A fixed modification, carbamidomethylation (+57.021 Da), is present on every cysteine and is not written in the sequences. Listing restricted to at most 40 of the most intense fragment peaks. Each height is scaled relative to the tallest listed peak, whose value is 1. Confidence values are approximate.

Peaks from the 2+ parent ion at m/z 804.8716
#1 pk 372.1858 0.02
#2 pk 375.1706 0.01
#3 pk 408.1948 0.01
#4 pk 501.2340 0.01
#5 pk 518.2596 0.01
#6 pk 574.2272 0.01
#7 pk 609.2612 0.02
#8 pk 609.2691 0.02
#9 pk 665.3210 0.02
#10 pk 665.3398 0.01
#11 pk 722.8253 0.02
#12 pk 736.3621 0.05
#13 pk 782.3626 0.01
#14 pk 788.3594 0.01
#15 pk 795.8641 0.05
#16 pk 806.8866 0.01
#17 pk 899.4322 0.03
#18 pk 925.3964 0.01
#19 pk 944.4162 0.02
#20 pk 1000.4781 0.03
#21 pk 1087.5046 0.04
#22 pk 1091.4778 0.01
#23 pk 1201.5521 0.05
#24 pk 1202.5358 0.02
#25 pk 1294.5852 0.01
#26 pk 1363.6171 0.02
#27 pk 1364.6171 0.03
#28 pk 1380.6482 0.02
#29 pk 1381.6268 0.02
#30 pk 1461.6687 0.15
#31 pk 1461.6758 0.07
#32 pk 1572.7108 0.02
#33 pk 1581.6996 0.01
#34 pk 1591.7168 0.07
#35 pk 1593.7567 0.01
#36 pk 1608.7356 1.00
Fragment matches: 518.2596 y4, 665.3210 y5 +F, 736.3621 y6 +A, 899.4322 y7 +Y, 1000.4781 y8 +T, 1087.5046 y9 +S, 1201.5521 y10 +N, 1364.6171 y11 +Y, 1461.6687 y12 +P, 408.1948 b3 +FPY, 609.2691 b5 +NS, 944.4162 b8 +TYA, 1091.4778 b9 +F, 372.1858 y3-H2O, 501.2340 y4-NH3, 722.8253 y12-NH3++, 1202.5358 b10-NH3, 795.8641 precursor-H2O++, 1608.7356 precursor, 375.1706 int PYN
Proposed peptide: FPYNSTYAFQENK
ID confidence: 99%
Modified residues: none
Chemical formula: C75H101N17O23
Calculated mass: 1607.7256 Da
Explained intensity: 82%
Bond coverage: 9 of 12
Organism: Chryseobacterium nematophagum
Observed mass: 1607.729 Da

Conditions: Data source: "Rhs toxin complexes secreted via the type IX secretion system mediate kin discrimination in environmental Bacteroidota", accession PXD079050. The specimen is from Chryseobacterium nematophagum. Conditions of this sample: material: culture supernatant (secreted proteins); genotype: wild type; time: overnight culture; extract: TCA precipitation. Cleaved with trypsin. MS/MS acquired on timsTOF HT.